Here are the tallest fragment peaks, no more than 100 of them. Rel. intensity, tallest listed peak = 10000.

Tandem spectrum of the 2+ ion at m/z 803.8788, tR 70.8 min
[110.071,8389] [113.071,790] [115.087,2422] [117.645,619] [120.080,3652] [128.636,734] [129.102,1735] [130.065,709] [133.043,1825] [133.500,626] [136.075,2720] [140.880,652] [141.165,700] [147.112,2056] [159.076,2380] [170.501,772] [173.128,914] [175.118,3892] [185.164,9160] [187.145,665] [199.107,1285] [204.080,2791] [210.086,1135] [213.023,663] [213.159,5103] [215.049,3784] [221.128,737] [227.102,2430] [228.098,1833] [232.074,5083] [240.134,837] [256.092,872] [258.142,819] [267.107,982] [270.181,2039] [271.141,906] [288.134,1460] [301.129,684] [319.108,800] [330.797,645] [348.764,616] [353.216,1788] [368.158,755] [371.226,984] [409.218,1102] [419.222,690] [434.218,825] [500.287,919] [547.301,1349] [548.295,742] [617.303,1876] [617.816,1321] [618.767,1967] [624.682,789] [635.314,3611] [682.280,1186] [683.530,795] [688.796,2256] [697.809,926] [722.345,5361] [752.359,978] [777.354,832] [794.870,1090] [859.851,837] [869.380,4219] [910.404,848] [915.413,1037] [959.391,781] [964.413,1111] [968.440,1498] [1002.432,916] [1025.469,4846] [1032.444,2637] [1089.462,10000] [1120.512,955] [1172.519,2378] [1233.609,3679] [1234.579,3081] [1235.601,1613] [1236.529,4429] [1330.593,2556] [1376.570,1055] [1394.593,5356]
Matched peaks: 175.118 [y1], 409.218 [y3], 635.314 [y5], 722.345 [y6], 869.380 [y7], 1032.444 [y8], 1089.462 [y9], 1236.529 [y10], 618.767 [y10 2+], 1394.593 [y12], 697.809 [y12 2+], 213.159 [b2], 270.181 [b3], 371.226 [b4], 617.303 [y5-H2O], 968.440 [y8-CH4SO], 1025.469 [y9-CH4SO], 1330.593 [y12-CH4SO], 688.796 [y12-H2O 2+], 353.216 [b4-H2O], 500.287 [b5-H2O], 185.164 [a2], 794.870 [precursor-H2O 2+], 159.076 [internal GT], 199.107 [internal PE-CO], 227.102 [internal PE], 240.134 [internal VGT-H2O], 258.142 [internal VGT], 368.158 [internal FGY], 120.080 [F immonium], 136.075 [Y immonium]
Assignment: LVGTFGYM(+15.99)SPEYAR (prob. 99%)
Molecular formula: C73H107N17O22S
Precursor mass error: -4.2 ppm
Share of listed intensity explained: 55%
Cleavages seen: 10 of 13
Precursor neutral mass: 1605.743 Da
Stretches of unproven order: L1-V2, P10-E11, Y12-A13

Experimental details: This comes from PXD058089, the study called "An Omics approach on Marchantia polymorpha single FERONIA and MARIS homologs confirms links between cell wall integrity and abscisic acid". The sample was obtained from Marchantia polymorpha. The sample: run type: fraction series; material: thallus with rhizoids; pooled conditions: Tak-1, Tak-2, Mpfer-1, Mpmri-1; extract: strong cation exchange fractionation; fraction: SCX fraction 8. Proteins were cut into peptides with trypsin. For these measurements the instrument was Q Exactive Plus and fragmentation was done by HCD.